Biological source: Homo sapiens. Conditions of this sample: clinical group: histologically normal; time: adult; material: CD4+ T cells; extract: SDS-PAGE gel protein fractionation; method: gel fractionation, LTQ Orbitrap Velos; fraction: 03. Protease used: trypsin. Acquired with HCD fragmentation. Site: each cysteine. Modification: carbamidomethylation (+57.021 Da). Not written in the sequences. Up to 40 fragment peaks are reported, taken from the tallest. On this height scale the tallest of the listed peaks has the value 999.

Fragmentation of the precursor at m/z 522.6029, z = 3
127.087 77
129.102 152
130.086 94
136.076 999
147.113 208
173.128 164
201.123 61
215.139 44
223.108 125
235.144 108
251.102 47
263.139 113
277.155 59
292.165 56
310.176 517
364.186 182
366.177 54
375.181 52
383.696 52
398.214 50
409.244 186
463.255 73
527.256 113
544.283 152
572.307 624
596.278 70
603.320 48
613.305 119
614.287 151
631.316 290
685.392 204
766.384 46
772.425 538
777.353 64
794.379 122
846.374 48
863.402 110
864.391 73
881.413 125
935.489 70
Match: [+43.0058]-SRKESYSIYVYK [99%]
Mods: carbamylation on the N-terminus
Elemental formula: C71H108N18O22
Precursor error: -1.1 ppm
Intensity explained: 94%
Bonds covered: 8 of 11
Stretches of unproven order: S1-E4
Fragment assignments:
y1-H2O 129.102
y1-NH3 130.086
immonium Y 136.076
y1 147.113
internal SI-CO 173.128
internal SI 201.123
internal SY-CO 223.108
internal YV-CO 235.144
internal SY 251.102
internal YV 263.139
internal IY 277.155
y2-H2O 292.165
y2 310.176
internal YSI 364.186
b3-NH3 398.214
y3 409.244
internal SIYV 463.255
b4-NH3 527.256
b4 544.283
y4 572.307
a5 603.320
b5-H2O 613.305
b5-NH3 614.287
b5 631.316
y5 685.392
a6 766.384
y6 772.425
b6-NH3 777.353
b6 794.379
b7-H2O 863.402
b7-NH3 864.391
b7 881.413
y7 935.489